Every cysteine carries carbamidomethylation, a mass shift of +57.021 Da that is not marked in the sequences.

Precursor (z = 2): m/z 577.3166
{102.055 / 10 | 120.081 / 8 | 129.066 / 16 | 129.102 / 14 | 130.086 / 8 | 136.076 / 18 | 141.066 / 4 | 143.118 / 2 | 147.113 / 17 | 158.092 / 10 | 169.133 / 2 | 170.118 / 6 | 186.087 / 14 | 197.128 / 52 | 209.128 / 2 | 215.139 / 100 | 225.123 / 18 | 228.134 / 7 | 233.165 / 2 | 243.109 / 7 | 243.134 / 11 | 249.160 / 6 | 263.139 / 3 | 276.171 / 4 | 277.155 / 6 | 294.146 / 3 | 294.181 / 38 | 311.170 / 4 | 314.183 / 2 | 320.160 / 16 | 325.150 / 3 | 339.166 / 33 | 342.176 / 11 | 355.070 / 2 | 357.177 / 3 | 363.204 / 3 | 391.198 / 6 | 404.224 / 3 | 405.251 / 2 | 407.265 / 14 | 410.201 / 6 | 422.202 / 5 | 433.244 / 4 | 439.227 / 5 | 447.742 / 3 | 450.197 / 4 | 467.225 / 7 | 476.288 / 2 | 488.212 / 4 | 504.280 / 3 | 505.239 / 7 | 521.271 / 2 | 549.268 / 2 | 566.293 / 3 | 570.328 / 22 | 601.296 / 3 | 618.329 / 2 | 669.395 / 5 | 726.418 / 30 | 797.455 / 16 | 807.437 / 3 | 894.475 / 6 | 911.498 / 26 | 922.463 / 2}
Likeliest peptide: EINAGVYIFK (confidence 0.99)
Precursor error: +0.6 ppm
Backbone bonds with an ion: 8 of 9
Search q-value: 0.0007
Assigned peaks:
{102.055 / 10 "a1+" | 120.081 / 8 "imm F" | 129.066 / 16 "int. AG" | 129.102 / 14 "y1-H2O+" | 130.086 / 8 "y1-NH3+" | 136.076 / 18 "imm Y" | 141.066 / 4 "?" | 143.118 / 2 "?" | 147.113 / 17 "y1+" | 158.092 / 10 "int. NA-CO" | 169.133 / 2 "?" | 170.118 / 6 "?" | 186.087 / 14 "int. NA" | 197.128 / 52 "?" | 209.128 / 2 "?" | 215.139 / 100 "a2+" | 225.123 / 18 "b2-H2O+" | 228.134 / 7 "int. IN" | 233.165 / 2 "?" | 243.109 / 7 "int. NAG" | 243.134 / 11 "b2+" | 249.160 / 6 "?" | 263.139 / 3 "int. VY" | 276.171 / 4 "y2-H2O+" | 277.155 / 6 "y2-NH3+" | 294.146 / 3 "?" | 294.181 / 38 "y2+" | 311.170 / 4 "?" | 314.183 / 2 "?" | 320.160 / 16 "int. GVY" | 325.150 / 3 "?" | 339.166 / 33 "b3-H2O+" | 342.176 / 11 "int. NAGV" | 355.070 / 2 "?" | 357.177 / 3 "b3+" | 363.204 / 3 "?" | 391.198 / 6 "int. AGVY" | 404.224 / 3 "?" | 405.251 / 2 "?" | 407.265 / 14 "y3+" | 410.201 / 6 "b4-H2O+" | 422.202 / 5 "?" | 433.244 / 4 "int. GVYI" | 439.227 / 5 "?" | 447.742 / 3 "y8-NH3++" | 450.197 / 4 "?" | 467.225 / 7 "b5-H2O+" | 476.288 / 2 "?" | 488.212 / 4 "?" | 504.280 / 3 "y9-NH3++" | 505.239 / 7 "?" | 521.271 / 2 "?" | 549.268 / 2 "?" | 566.293 / 3 "b6-H2O+" | 570.328 / 22 "y4+" | 601.296 / 3 "?" | 618.329 / 2 "?" | 669.395 / 5 "y5+" | 726.418 / 30 "y6+" | 797.455 / 16 "y7+" | 807.437 / 3 "?" | 894.475 / 6 "y8-NH3+" | 911.498 / 26 "y8+" | 922.463 / 2 "?"}

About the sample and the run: Protein cleavage by trypsin. The mass spectrometer used was Q Exactive HF, with HCD as the fragmentation method.